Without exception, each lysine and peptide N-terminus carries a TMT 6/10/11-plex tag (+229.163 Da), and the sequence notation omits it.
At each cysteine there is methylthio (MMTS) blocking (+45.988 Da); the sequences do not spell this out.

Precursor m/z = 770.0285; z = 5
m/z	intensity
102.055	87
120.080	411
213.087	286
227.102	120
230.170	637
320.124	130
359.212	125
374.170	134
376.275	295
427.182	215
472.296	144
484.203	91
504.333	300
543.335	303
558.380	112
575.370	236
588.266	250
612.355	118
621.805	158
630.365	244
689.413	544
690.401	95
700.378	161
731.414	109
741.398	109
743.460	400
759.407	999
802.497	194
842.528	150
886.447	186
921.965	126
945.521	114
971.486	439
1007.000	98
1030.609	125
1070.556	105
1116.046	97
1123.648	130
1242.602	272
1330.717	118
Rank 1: ELASQ[Deamidated]PDVDGFLVGGASLKPEFVDIINAKQ
Assignment confidence: strong, 90%
Elemental formula: C166[13C]12H284N37[15N]3O53 | Monoisotopic mass: 3845.1071 Da | Matched intensity: 76% | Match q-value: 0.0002 | From protein: Triosephosphate isomerase (Tpi1, P17751) | Protein positions: 220-249 | Protein's organism: Mus musculus
What each peak is: {"759.407": "b5", "230.170": "whole tag", "689.413": "y4", "971.486": "b7", "120.080": "imm(F)", "543.335": "b3", "504.333": "y2", "213.087": "internal PD", "1242.602": "b10", "588.266": "internal PEFVD", "630.365": "b4", "575.370": "y3", "427.182": "internal PDVD", "802.497": "y5", "472.296": "b2", "374.170": "internal PEF", "320.124": "internal DGF", "1030.609": "y7", "359.212": "b1", "227.102": "internal Q[Deamidated]P", "612.355": "b4-H2O", "558.380": "internal SLK", "731.414": "a5", "741.398": "b5-H2O", "1070.556": "b8", "484.203": "internal PDVDG", "102.055": "imm(E)"}

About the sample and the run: Biological source: Mus musculus. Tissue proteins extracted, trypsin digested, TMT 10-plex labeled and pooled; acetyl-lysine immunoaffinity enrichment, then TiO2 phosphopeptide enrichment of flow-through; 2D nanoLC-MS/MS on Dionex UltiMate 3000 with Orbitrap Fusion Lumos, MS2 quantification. The proteins were cleaved with trypsin. Spectrometer: Orbitrap Fusion Lumos.